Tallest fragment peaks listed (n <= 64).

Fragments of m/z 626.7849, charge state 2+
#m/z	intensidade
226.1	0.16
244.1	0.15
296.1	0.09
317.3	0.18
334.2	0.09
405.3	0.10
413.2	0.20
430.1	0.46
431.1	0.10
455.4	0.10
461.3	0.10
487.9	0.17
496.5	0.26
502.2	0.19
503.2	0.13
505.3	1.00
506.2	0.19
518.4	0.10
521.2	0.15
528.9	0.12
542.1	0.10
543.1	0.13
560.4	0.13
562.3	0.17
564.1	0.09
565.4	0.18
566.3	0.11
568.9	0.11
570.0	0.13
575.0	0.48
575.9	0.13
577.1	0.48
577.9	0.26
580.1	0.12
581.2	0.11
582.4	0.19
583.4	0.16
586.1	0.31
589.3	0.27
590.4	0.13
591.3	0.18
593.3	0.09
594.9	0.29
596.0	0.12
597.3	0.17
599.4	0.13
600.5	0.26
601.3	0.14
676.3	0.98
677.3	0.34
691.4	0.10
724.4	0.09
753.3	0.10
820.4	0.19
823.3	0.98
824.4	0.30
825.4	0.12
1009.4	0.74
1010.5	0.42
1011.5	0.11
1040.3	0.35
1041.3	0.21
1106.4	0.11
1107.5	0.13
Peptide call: NEWM[+15.9949]SSGQGLK
Certainty: near certain
Modified residues: oxidation on M4
Molecular formula: C52H81N15O19S
Monoisotopic mass: 1251.5554 Da
Precursor error: -0.1 ppm
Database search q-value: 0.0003
Taxon: Trypanosoma cruzi
Precursor neutral mass: 1251.555 Da
Explained peaks: 226.1 -> b2-H2O | 244.1 -> b2 | 317.3 -> y3 | 413.2 -> b3-NH3 | 430.1 -> b3 | 431.1 -> b3 iso1 | 502.2 -> y5 | 505.3 -> y9^2+ | 570.0 -> y10^2+ | 577.1 -> b4 | 589.3 -> y6 | 590.4 -> y6 iso1 | 676.3 -> y7 | 677.3 -> y7 iso1 | 823.3 -> y8 | 824.4 -> y8 iso1 | 1009.4 -> y9 | 1010.5 -> y9 iso1 | 1106.4 -> b10

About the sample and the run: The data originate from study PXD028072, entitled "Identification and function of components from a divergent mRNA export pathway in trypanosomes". Derived from Trypanosoma cruzi Dm28c. The sample: strain: Dm28c; genotype: wild type. The peptides result from digestion with trypsin. Instrument for these spectra: LTQ Orbitrap XL ETD. Fragments were measured at unit resolution, so match them within 0.5 m/z.